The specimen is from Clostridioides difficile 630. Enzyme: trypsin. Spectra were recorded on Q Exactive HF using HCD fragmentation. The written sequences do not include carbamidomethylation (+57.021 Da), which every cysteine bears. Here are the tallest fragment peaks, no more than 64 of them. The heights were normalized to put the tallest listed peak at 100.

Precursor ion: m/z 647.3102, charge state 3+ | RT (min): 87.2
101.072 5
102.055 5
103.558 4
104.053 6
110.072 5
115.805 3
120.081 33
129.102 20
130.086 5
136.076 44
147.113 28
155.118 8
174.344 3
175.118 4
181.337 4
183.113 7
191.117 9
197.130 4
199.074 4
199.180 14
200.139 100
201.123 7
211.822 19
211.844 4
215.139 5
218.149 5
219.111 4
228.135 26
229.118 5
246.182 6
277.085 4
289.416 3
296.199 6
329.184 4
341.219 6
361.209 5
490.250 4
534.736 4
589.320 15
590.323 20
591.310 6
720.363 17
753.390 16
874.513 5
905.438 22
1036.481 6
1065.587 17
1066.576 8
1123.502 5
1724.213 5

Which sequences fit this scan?
NILTVEM[Oxidation]SMGQMVEDVK [0.98]

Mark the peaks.
immonium Q	101.072
immonium E	102.055
immonium M	104.053
y1-H2O	129.102
y1-NH3	130.086
y1	147.113
internal TV-H2O	183.113
internal LT-H2O	197.130
a2	200.139
internal TV	201.123
internal LT	215.139
b2	228.135
internal VE	229.118
y2	246.182
internal EM[Oxidation]	277.085
b3	341.219
y3	361.209
y4	490.250
y5	589.320
y6	720.363
y8	905.438
y9	1036.481
y10	1123.502

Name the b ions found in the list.
b2 and b3.